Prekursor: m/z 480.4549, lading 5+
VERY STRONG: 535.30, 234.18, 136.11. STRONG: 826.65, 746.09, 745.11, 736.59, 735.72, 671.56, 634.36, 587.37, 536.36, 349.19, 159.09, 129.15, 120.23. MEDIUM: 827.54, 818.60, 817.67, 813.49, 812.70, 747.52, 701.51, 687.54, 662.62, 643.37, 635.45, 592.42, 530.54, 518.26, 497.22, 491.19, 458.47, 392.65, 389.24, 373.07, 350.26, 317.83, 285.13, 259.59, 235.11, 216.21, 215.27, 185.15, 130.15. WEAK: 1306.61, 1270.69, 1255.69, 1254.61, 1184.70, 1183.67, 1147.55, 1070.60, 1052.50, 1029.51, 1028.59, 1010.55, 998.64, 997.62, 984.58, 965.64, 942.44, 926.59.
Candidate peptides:
1) KETFHGLKELAFSYLVWDSK | 99%
Formula: C114H168N26O31
Calculated mass: 2397.2369 Da
Mass error: +0.5 ppm
Explained intensity: 69%
Bond coverage: 11 of 19
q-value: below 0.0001
Protein match: LINE-1 type transposase domain-containing protein 1 (L1td1, Q587J6)
Residues: 424-443
Observed mass: 2397.238 Da
Order not fixed by the main ion series: K1-H5, G6-L7, K8-E9, A11-F12, S19-K20
What each peak is:
mz,ion
120.23,immonium F
129.15,y1-H2O
136.11,immonium Y
159.09,immonium W
216.21,y2-H2O
234.18,y2
317.83,y5^2
349.19,y3
350.26,y3 iso1
497.22,b13^3
518.26,y4-NH3
535.30,y4
536.36,y4 iso1
592.42,b10^2
634.36,y5
635.45,y5 iso1
643.37,b5
701.51,b12^2
745.11,b13^2
747.52,y6
813.49,b7
817.67,b14-H2O^2
826.65,b14^2
1070.60,b9
1183.67,b10
1184.70,b10 iso1

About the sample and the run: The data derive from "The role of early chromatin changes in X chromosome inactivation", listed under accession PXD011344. Sample source (organism): Mus musculus. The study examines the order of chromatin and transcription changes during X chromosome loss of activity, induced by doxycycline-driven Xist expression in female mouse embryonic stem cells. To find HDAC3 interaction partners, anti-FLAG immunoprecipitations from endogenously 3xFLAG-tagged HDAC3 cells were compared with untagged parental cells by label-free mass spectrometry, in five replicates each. Experimental condition: strain: TX1072 female embryonic stem cell line or derived clone; material: embryonic stem cell nuclear extract; extract: anti-FLAG immunoprecipitation, on-bead digest. Protease: trypsin. The instrument was Orbitrap Fusion, and the fragmentation method was HCD. Fragments were measured at unit resolution, so match them within 0.5 m/z.